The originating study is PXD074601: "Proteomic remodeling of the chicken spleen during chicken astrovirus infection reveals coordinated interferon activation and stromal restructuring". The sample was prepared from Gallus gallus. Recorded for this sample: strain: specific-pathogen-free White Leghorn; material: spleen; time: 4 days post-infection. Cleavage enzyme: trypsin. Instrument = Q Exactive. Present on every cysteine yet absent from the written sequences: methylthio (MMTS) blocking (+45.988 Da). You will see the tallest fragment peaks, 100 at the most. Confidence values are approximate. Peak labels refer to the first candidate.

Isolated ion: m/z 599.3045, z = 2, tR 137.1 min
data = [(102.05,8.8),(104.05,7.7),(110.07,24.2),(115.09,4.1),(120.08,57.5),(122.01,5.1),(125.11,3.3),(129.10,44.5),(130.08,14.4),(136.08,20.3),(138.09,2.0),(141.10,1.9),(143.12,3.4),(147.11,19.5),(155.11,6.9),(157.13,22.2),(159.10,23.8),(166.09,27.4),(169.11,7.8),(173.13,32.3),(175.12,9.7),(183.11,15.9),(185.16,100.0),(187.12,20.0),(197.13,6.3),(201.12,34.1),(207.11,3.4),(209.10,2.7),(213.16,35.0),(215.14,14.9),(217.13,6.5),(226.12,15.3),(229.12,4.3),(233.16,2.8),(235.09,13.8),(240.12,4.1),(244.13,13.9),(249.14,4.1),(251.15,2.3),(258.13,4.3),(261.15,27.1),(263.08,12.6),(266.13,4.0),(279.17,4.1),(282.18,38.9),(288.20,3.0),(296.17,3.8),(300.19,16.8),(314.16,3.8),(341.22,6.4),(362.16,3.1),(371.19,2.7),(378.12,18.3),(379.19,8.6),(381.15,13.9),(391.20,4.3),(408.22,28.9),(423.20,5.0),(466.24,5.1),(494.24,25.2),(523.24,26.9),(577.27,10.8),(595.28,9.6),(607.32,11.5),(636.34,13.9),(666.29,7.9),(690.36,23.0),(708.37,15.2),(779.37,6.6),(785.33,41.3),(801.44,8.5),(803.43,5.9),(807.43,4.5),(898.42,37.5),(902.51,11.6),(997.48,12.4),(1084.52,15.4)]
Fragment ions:
m/z 147.11: y1 +K
m/z 261.15: y2 +N
m/z 408.22: y3 +F
m/z 523.24: y4 +D
m/z 636.34: y5 +I
m/z 785.33: y6 +C
m/z 898.42: y7 +L
m/z 997.48: y8 +V
m/z 1084.52: y9 +S
m/z 201.12: b2 +LS
m/z 300.19: b3 +V
m/z 244.13: y2-NH3
m/z 391.20: y3-NH3
m/z 183.11: b2-H2O
m/z 282.18: b3-H2O
m/z 173.13: a2
m/z 362.16: internal-VLC
m/z 120.08: imm. F
Best candidate: LSVLCIDFNK
Probability correct: 99%
Not ruled out: -
PTMs: only the fixed ones
Intensity explained: 38%
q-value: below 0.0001
Taxon: Gallus gallus